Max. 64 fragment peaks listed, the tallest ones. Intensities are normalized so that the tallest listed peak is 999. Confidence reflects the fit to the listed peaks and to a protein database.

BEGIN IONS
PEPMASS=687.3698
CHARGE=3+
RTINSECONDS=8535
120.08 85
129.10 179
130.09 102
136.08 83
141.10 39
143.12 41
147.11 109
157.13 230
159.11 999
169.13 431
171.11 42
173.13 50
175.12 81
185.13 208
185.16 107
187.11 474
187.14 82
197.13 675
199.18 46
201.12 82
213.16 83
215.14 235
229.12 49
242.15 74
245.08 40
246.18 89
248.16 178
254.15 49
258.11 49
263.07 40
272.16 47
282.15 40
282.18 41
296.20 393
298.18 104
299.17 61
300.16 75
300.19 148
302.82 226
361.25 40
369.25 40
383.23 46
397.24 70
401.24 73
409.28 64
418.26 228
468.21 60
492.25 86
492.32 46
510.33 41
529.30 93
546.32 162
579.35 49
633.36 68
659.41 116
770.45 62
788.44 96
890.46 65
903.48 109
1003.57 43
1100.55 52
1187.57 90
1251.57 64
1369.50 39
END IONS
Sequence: SVLTPVVISNM[+15.9949]DEIQGLTK, probability 0.99
Modified residues: oxidation on M11 | Theoretical neutral mass: 2059.0871 Da | Precursor mass error: +0.2 ppm | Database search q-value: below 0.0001 | Source protein: PTS system glucose-specific EIIA component (crr, B4EZR8) | Taxon: Proteus mirabilis | Neutral mass: 2059.088 Da
Fragment assignments:
129.10,y(1)-H2O+
130.09,y(1)-NH3+
143.12,int(GL-CO)
147.11,y(1)+
159.11,a(2)+
169.13,int(PV-CO)
171.11,int(GL)
185.16,int(VL-CO)
187.11,b(2)+
187.14,int(LT-CO)
197.13,int(PV)
201.12,y(4)-NH3++
213.16,int(VL)
215.14,int(LT)
242.15,int(IQ)
245.08,int(DE)
248.16,y(2)+
254.15,int(GLT-H2O)
263.07,int(M[+15.9949]D)
272.16,int(GLT)
282.18,b(3)-H2O+
296.20,int(PVV)
298.18,int(TPV)
299.17,int(IQG)
300.19,b(3)+
361.25,y(3)+
383.23,b(4)-H2O+
397.24,int(TPVV)
401.24,b(4)+
409.28,int(PVVI)
418.26,y(4)+
529.30,y(5)-NH3+
546.32,y(5)+
579.35,b(6)-H2O+
659.41,y(6)+
770.45,y(7)-H2O+
788.44,y(7)+
903.48,y(8)+
1251.57,y(11)+

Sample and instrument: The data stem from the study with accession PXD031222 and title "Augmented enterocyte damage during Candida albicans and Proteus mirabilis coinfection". The study covers Candida albicans and Proteus mirabilis HI4320. Recorded for this sample: strain: HI4320; medium: KBM cell culture medium; treatment: none (unconditioned medium); time: 5 h. Digested with trypsin. Acquisition was done on Q Exactive HF.